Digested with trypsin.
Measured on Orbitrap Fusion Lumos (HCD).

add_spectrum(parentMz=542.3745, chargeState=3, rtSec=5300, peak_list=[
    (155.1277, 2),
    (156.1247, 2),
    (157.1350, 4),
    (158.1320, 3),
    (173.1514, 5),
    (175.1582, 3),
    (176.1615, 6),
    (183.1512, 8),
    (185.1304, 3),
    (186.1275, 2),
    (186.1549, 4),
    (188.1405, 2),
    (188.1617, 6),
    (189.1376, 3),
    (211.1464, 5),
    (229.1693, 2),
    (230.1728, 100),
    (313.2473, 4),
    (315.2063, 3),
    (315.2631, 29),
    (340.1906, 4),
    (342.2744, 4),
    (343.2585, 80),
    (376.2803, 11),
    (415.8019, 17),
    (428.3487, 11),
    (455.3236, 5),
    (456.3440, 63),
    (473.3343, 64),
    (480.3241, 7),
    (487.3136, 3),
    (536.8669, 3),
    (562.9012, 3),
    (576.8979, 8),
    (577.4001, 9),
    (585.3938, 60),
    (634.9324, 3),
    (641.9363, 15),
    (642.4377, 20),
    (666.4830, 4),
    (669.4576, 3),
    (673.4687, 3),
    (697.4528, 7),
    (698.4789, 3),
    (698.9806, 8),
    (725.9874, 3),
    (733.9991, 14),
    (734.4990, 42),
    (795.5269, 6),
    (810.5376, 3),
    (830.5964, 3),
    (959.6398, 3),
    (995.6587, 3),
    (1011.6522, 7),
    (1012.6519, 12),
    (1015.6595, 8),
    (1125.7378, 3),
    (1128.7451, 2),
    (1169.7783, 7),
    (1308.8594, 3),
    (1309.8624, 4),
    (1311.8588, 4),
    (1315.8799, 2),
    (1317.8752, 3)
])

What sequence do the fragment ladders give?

With m/z 542.3745 and charge 3+, the precursor has a neutral mass of 1624.102 Da.

Stepping through the y ions from the C-terminus, beginning from water plus a proton (19.018):
y1 376.2803: +357.2625 = K(+229.16)
y2 473.3343: +97.0540 = P
y3 830.5964: +357.2621 = K(+229.16)
y4 959.6398: +129.0434 = E
y6 1169.7783: +210.1385 = a gap (could be L/I + P, in either order)
Last y ion to whole peptide (MH+): 455.33 = a gap consistent with L/I + L/I, after taking off the terminal +229.16

b ladder (N-terminus first), start = proton (1.007):
b1 343.2585: +342.2512 = L/I with the terminal +229.16
b2 456.3440: +113.0855 = L/I
b4 666.4830: +210.1390 = a gap (could be L/I + P, in either order)
b5 795.5269: +129.0439 = E
Going from the last b ion to the whole peptide (MH+ minus water): 811.57 = an unassigned stretch

Putting the steps together: (tmt)-LL[gap 210.1390]EK(tmt)PK(tmt). This is not a full sequence. Read L as L or I.

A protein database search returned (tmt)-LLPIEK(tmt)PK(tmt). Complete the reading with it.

210.1390: PI, 210.137 by calculation
Its calculated mass is 1624.090 Da, and the precursor gives 1624.102.

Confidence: very strong
Fragment ions:
* 183.1512 = internal LP-CO
* 211.1464 = internal LP
* 230.1728 = tag ion
* 315.2631 = a1
* 340.1906 = internal PIE
* 343.2585 = b1
* 376.2803 = y1
* 415.8019 = y3^2+
* 428.3487 = a2
* 455.3236 = y2-H2O
* 456.3440 = b2
* 473.3343 = y2
* 480.3241 = y4^2+
* 487.3136 = internal EK(tmt)
* 536.8669 = y5^2+
* 576.8979 = b6^2+
* 577.4001 = b6^2+ M+1
* 585.3938 = y6^2+
* 641.9363 = y7^2+
* 642.4377 = y7^2+ M+1
* 666.4830 = b4
* 697.4528 = internal PIEK(tmt)
* 795.5269 = b5
* 830.5964 = y3
* 959.6398 = y4
* 1169.7783 = y6